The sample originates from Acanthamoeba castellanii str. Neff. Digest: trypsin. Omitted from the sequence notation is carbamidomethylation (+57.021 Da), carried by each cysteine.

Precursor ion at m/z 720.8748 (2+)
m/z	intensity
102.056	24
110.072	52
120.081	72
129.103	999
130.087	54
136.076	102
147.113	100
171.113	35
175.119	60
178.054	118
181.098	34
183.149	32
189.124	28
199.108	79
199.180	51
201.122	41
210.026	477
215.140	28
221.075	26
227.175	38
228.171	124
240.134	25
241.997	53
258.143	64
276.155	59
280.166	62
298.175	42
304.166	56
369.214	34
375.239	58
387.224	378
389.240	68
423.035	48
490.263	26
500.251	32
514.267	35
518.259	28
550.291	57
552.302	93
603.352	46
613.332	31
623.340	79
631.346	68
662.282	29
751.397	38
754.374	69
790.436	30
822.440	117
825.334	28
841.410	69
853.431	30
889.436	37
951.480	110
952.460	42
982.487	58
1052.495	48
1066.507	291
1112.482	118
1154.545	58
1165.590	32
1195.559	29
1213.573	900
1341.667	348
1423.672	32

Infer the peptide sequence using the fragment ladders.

At charge 2+, a precursor m/z of 720.8748 gives a neutral mass of 1439.735 Da.

Starting from water plus a proton (19.018), the y series reads from the C-terminus:
y1 147.113: +128.095 = K
y2 276.155: +129.042 = E
y3 389.240: +113.085 = L/I
y4 552.302: +163.062 = Y
y5 623.340: +71.038 = A
y6 751.397: +128.057 = Q
y7 822.440: +71.043 = A
y8 951.480: +129.040 = E
y9 1066.507: +115.027 = D
y10 1213.573: +147.066 = F
y11 1341.667: +128.094 = K
Spacing between the final y ion and MH+: 99.08 = V

b series | from N-terminus | start H+ (1.007):
b2 228.171: +227.164 = a gap consistent with K + V
b3 375.239: +147.068 = F
b4 490.263: +115.024 = D
b 889.436: +399.173 = a gap that this step does not resolve
b 1165.590: +276.154 = a gap consistent with L/I + Y
The gap from the last b ion to the whole peptide (MH+, less water) is 257.14, which corresponds to a gap consistent with E + K, or R + T

matched_peptide = VKFDEAQAYLEK; calculated_mass = 1439.730 Da. The steps do not tell L from I, so the letters chosen there are not shown by the ladders.

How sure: almost certain, 99%
Annotation: 129.10 is y1-H2O, 1213.57 is y10, 1341.67 is y11, 1066.51 is y9, 228.17 is b2, 822.44 is y7, 951.48 is y8, 136.08 is imm. Y, 147.11 is y1, 552.30 is y4, 623.34 is y5, 120.08 is imm. F, 389.24 is y3, 258.14 is y2-H2O, 276.16 is y2, 375.24 is b3, 130.09 is y1-NH3, 751.40 is y6, 889.44 is b8, 1165.59 is b10, 1195.56 is y10-H2O, 490.26 is b4, 102.06 is imm. E